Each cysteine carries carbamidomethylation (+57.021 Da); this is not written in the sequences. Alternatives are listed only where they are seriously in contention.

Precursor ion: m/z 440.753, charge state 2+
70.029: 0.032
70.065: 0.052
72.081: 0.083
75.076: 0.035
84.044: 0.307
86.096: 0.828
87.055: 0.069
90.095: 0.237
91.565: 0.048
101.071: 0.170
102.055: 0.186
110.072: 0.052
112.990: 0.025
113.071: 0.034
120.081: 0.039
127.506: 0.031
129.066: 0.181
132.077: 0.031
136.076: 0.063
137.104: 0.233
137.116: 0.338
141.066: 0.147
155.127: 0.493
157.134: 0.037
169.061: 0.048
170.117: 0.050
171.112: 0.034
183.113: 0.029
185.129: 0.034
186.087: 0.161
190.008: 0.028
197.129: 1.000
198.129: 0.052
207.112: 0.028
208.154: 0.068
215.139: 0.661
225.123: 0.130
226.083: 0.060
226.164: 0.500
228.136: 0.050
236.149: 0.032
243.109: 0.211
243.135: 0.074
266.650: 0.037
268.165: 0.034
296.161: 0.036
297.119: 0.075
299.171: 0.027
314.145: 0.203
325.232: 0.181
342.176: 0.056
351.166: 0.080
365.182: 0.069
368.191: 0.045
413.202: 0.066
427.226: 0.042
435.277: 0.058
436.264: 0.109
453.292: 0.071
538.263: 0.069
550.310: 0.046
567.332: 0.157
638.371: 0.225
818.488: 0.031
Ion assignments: 155.127 (y1+), 226.164 (y2+), 325.232 (y3+), 453.292 (y4+), 567.332 (y5+), 638.371 (y6+), 243.135 (b2+), 137.116 (y1-H2O+), 208.154 (y2-H2O+), 436.264 (y4-NH3+), 550.310 (y5-NH3+), 225.123 (b2-H2O+), 296.161 (b3-H2O+), 538.263 (b5-H2O+), 102.055 (a1+), 215.139 (a2+), 157.134 (int LA-CO), 171.112 (int VA), 185.129 (int LA), 186.087 (int AN), 228.136 (int QV), 243.109 (int NQ), 299.171 (int LAN), 314.145 (int ANQ), 342.176 (int NQV), 72.081 (Imm-V), 84.044 (Imm-E-H2O), 86.096 (Imm-L/I), 87.055 (Imm-N), 101.071 (Imm-Q)
Plausible peptides: {"ELANQVAK[+8.0142]": "99%"}
Mods: a heavy SILAC label on K8
Theoretical neutral mass: 879.4905 Da
Intensity explained: 64%
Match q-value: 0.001
Precursor neutral mass: 879.491 Da

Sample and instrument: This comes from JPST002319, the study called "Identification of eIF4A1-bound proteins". Organism(s): Homo sapiens. Conditions of this sample: strain: HEK293; material: cells; extract: streptavidin pulldown; silac mix: light naive cells vs heavy SBP-tagged eIF4A1-expressing cells. The proteins had been digested by trypsin. Mass spectrometer used: Q Exactive.